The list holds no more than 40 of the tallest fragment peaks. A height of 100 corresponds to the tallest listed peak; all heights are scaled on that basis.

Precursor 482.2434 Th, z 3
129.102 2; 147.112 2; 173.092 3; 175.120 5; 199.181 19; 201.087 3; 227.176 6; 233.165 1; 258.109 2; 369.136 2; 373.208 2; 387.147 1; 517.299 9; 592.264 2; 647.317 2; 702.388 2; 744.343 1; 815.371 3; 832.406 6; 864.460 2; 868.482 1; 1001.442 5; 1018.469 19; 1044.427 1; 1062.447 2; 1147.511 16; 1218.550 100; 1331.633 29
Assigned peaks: y1 +R at 175.12, y3 +WR at 517.30, y6 +AED at 832.41, y8 +GE at 1018.47, y9 +E at 1147.51, y10 +A at 1218.55, y11 +L at 1331.63, b2 +LL at 227.18, y5-NH3 at 744.34, y8-NH3 at 1001.44, a2 at 199.18, internal AE-CO at 173.09, internal AE at 201.09, internal AEG at 258.11
Likeliest peptide: LLAEGEAEDWRR
Conf.: 99%
Modifications: none
Elemental formula: C62H97N19O21
Explained intensity: 90%
Bond coverage: 7 of 11
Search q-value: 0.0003

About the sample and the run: Species listed for the study: Spodoptera frugiperda and Trichoplusia ni. Protein cleavage by trypsin. Fragment peaks have been charge-reduced to 1+ wherever their charge could be determined.